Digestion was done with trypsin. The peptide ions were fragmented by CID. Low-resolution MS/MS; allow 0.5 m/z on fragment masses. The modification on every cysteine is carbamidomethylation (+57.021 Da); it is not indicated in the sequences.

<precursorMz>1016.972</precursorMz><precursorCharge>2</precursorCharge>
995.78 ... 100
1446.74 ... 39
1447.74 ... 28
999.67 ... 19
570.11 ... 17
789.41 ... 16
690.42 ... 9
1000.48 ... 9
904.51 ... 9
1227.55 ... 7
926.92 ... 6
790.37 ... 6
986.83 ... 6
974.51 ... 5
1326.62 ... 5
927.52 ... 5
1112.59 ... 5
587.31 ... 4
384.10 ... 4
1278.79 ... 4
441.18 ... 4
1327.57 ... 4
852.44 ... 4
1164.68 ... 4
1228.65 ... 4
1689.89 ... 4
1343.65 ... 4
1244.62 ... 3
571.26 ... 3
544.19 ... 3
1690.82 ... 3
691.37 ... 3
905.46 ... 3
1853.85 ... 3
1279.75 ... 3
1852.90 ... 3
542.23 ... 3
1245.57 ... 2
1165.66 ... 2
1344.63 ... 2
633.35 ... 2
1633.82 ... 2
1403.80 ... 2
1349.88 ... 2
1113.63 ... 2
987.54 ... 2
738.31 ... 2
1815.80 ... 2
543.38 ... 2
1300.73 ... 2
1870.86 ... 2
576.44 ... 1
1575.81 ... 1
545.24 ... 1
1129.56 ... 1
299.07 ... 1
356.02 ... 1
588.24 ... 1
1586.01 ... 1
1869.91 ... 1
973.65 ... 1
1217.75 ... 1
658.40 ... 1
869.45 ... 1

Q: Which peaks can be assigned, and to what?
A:
y6+: 576.44
y7+ +G: 633.35
y8+ +G: 690.42
y9+ +V: 789.41
y10+ +D: 904.51
y12+ +FL: 1164.68
y13+ +N: 1278.79
y15+ +PA: 1446.74
y18+ +GGE: 1689.89
y19+ +Y: 1852.90
y19++: 926.92
b5+: 587.31
b8+ +PAN: 869.45
b10+ +FL: 1129.56
b11+ +D: 1244.62
b12+ +V: 1343.65
y11-H2O+: 999.67
b4-NH3+: 441.18
b8-NH3+: 852.44
b10-NH3+: 1112.59
b11-NH3+: 1227.55
b12-NH3+: 1326.62
b19-NH3+: 1869.91
b5+ isotope: 588.24
y8+ isotope: 691.37
y9+ isotope: 790.37
y10+ isotope: 905.46
y11-H2O+ isotope: 1000.48
b10-NH3+ isotope: 1113.63
y12+ isotope: 1165.66
b11-NH3+ isotope: 1228.65
b11+ isotope: 1245.57
y13+ isotope: 1279.75
b12-NH3+ isotope: 1327.57
b12+ isotope: 1344.63
y15+ isotope: 1447.74
y18+ isotope: 1690.82
y19+ isotope: 1853.85
b19-NH3+ isotope: 1870.86

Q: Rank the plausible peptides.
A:
- (carb)-HYGGEPANFLDVGGGATAEK | high, 90%

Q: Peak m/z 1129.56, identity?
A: For m/z 1129.56, the assignment is b10+: the first 10 residues (HYGGEPANFL), charge 1+.

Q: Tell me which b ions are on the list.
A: b5, b8, b10, b11 and b12.

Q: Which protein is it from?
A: Succinate--CoA ligase [ADP-forming] subunit beta (sucC, P80886), residues 278 to 297.

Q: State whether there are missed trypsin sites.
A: Missed sites: 0.